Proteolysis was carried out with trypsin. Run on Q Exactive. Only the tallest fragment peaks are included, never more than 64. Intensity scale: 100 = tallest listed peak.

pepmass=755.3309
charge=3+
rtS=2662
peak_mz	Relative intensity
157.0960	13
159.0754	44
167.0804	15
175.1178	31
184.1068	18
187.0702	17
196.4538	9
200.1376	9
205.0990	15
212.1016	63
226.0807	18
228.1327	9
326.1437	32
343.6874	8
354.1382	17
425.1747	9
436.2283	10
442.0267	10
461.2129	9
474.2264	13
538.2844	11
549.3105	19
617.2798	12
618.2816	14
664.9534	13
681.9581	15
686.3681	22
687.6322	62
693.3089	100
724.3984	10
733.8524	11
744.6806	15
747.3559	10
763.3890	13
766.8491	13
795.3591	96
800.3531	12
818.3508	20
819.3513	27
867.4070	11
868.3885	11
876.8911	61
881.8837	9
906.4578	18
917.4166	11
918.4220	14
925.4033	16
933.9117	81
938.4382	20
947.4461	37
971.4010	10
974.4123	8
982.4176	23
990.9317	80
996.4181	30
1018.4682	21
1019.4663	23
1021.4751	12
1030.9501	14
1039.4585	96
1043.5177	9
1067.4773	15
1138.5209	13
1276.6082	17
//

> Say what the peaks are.
175.1178 is y1, 436.2283 is y3, 549.3105 is y4, 686.3681 is y5, 343.6874 is y5(2+), 947.4461 is y7, 474.2264 is y7(2+), 766.8491 is y12(2+), 795.3591 is y13(2+), 876.8911 is y14(2+), 933.9117 is y15(2+), 990.9317 is y16(2+), 1039.4585 is y17(2+), 693.3089 is y17(3+), 187.0702 is b2, 925.4033 is y15-17(2+), 982.4176 is y16-17(2+), 1030.9501 is y17-17(2+), 159.0754 is a2, 184.1068 is internal PN-28, 200.1376 is internal IN-28, 212.1016 is internal PN, 228.1327 is internal IN, 326.1437 is internal PNN

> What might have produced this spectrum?
GEPNNYGGQREDC[Carbamidomethyl]THINFR (fairly confident, 90%)